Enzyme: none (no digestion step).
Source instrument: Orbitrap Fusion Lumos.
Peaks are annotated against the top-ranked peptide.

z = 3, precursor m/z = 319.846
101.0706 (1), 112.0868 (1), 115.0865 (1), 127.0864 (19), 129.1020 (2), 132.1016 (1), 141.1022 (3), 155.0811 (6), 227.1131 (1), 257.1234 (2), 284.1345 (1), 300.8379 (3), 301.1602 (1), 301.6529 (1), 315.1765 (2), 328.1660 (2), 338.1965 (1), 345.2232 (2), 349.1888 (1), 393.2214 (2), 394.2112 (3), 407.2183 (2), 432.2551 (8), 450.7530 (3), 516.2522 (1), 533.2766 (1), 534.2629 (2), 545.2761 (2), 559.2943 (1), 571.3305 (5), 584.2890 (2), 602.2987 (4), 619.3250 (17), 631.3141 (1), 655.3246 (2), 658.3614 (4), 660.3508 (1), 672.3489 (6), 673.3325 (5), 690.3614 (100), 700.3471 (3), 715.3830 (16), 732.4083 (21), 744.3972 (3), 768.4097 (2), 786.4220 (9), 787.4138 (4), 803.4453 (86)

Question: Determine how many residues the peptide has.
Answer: Its length is 10 residues.

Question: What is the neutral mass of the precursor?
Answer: Neutral mass: 956.516 Da; formula: (m/z − 1.00728) × 3.

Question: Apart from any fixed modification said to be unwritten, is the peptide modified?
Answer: No, nothing to report.

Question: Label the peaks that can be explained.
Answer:
y1 +L 132.1016
y3 +GR 345.2232
y4 +S 432.2551
y6 2+ +SR 338.1965
y7 +G 732.4083
y8 +A 803.4453
y9 2+ +P 450.7530
y9 3+ 300.8379
b2 +GP 155.0811
y5-NH3 571.3305
y6-NH3 658.3614
y7-NH3 715.3830
y8-NH3 786.4220
y8-H2O 2+ 393.2214
a2 127.0864
internal-GSR 301.1602
Imm-R-NH3 112.0868

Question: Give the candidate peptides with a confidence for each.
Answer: GPAGSRSGRL (99%)